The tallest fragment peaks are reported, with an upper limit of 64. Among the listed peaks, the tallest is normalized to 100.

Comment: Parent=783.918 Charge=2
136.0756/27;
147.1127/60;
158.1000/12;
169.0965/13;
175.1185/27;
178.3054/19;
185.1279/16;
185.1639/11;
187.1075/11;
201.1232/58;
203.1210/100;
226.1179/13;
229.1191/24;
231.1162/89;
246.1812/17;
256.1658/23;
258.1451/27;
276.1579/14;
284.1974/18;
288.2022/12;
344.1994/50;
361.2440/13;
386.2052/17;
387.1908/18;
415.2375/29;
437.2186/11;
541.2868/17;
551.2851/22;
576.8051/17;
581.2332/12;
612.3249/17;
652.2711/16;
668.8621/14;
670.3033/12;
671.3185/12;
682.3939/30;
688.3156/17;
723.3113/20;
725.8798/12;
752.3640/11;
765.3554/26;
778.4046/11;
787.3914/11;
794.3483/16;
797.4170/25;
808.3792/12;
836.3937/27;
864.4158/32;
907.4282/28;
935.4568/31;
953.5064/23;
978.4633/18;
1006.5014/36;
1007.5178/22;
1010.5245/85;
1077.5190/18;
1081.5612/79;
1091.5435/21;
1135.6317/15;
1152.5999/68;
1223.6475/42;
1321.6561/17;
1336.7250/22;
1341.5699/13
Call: MVLAAAGGVDHDALVK
Estimated confidence: firm, 99%
Mods: none
Molecular formula: C68H115N19O21S
Backbone bonds with an ion: 10 of 15
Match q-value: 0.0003
Neutral mass: 1565.821 Da
Ions assigned: 147.11 y1 | 185.13 int(LA) | 203.12 a2 | 231.12 b2 | 246.18 y2 | 256.17 int(LAA) | 284.20 int(VLA) | 344.20 b3 | 415.24 b4 | 541.29 y11(2+) | 576.81 y12(2+) | 612.32 y13(2+) | 668.86 y14(2+) | 682.39 y6 | 797.42 y7 | 953.51 y9 | 1010.52 y10 | 1081.56 y11 | 1152.60 y12 | 1223.65 y13 | 1321.66 b14 | 1336.73 y14

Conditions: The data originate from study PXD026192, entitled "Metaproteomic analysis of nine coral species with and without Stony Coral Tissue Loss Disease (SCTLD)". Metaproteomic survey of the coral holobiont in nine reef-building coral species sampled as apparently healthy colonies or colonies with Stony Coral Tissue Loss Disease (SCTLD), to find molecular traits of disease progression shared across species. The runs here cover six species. Recorded for this sample: organism: Dichocoenia stokesii; material: coral nubbin (tissue with skeleton). Protein cleavage by trypsin. Instrument: Orbitrap Fusion Lumos.